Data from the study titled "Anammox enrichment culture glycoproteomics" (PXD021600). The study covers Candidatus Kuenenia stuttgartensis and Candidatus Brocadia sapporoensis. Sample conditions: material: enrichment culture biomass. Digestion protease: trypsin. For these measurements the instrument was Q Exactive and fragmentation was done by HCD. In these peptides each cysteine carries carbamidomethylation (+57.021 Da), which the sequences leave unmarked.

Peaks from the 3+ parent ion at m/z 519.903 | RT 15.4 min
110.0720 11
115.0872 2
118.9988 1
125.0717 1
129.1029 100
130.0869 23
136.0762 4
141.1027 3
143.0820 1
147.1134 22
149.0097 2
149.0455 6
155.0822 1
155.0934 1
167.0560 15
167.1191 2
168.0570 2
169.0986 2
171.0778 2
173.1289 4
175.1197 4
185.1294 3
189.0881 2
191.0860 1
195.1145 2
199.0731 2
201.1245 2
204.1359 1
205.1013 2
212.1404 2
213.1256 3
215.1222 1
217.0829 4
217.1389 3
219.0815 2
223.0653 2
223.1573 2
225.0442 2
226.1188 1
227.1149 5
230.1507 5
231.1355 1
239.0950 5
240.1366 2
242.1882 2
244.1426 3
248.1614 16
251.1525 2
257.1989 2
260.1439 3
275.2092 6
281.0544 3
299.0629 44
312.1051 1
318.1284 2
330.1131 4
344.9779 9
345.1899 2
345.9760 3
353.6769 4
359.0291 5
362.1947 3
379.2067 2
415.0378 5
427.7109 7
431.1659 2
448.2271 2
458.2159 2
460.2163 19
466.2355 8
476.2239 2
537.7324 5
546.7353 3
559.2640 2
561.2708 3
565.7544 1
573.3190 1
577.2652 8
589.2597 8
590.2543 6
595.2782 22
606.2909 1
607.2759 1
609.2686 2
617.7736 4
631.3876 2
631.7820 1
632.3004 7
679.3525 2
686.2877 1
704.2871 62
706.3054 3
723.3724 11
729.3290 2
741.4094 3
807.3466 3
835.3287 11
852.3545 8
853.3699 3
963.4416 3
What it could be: {"SRTDEDMKESMTK": "99%"}
PTMs: none
Elemental formula: C60H104N18O26S2
Theoretical neutral mass: 1556.6811 Da
Explained intensity: 61%
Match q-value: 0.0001
Precursor neutral mass: 1556.687 Da
Order not shown by the fragments: S1-R2
Fragment ions: 129.1029 = y1-H2O, 130.0869 = y1-NH3, 147.1134 = y1, 189.0881 = int. TD-CO, 191.0860 = int. SM-CO, 199.0731 = int. TD-H2O, 217.0829 = int. TD, 219.0815 = int. SM, 227.1149 = b2-NH3, 230.1507 = y2-H2O, 231.1355 = y2-NH3, 244.1426 = b2, 248.1614 = y2, 260.1439 = int. MK, 345.1899 = b3, 353.6769 = y6-NH3 2+, 362.1947 = y6 2+, 379.2067 = y3, 427.7109 = y7 2+, 448.2271 = y4-H2O, 460.2163 = b4, 466.2355 = y4, 476.2239 = y8-H2O 2+, 537.7324 = b9-H2O 2+, 546.7353 = b9 2+, 577.2652 = y5-H2O, 589.2597 = b5, 590.2543 = b10 2+, 595.2782 = y5, 704.2871 = b6, 723.3724 = y6, 835.3287 = b7